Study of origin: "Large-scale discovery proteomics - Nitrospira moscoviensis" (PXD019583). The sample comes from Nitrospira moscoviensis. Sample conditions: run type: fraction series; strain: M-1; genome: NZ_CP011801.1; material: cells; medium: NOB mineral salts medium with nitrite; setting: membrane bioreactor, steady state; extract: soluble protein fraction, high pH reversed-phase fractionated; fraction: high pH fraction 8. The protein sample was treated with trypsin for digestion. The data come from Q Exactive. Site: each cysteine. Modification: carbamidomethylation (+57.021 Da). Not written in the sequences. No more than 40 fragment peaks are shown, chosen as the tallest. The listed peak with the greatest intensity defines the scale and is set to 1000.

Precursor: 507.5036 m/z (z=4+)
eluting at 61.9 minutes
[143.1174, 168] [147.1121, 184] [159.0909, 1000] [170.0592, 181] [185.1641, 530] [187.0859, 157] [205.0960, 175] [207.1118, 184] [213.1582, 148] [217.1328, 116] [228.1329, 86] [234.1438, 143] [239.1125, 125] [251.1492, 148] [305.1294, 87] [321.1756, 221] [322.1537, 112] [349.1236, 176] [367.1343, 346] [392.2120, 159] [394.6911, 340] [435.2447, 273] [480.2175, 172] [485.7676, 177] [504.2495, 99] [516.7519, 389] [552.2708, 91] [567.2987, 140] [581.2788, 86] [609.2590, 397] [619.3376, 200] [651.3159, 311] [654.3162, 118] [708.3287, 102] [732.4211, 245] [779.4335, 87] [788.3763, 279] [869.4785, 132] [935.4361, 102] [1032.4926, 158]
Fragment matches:
159.09 → immonium W
609.26 → b5
367.13 → b3
435.24 → y8^2+
732.42 → y7
321.18 → y3
619.34 → y6
147.11 → y1
485.77 → y9^2+
349.12 → b3-H2O
480.22 → b4
392.21 → y4
251.15 → HI internal
234.14 → y2
567.30 → y10^2+
869.48 → y8
239.11 → TH internal
708.33 → b6
228.13 → LN internal
First choice: NDHIEVWYTHLNLASSK
Estimated confidence: secure, 99%
Other contenders: none close
Mods: none
Formula: C91H135N25O28
Theoretical neutral mass: 2025.9908 Da
Mass error: -2.7 ppm
Matched intensity: 53%
Backbone bonds with an ion: 13 of 16
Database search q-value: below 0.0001
From protein: Alginate export domain-containing protein (NITMOv2_4425, A0A0K2GIM6)
Residues the ladder does not order: N1-H3, N12-L13
Probably mixed in: VIFGAPFHFNQSR/3 at m/z 507.26, with b2 213.16, y4 504.25, y5 651.32, y6 788.38, y8 1032.49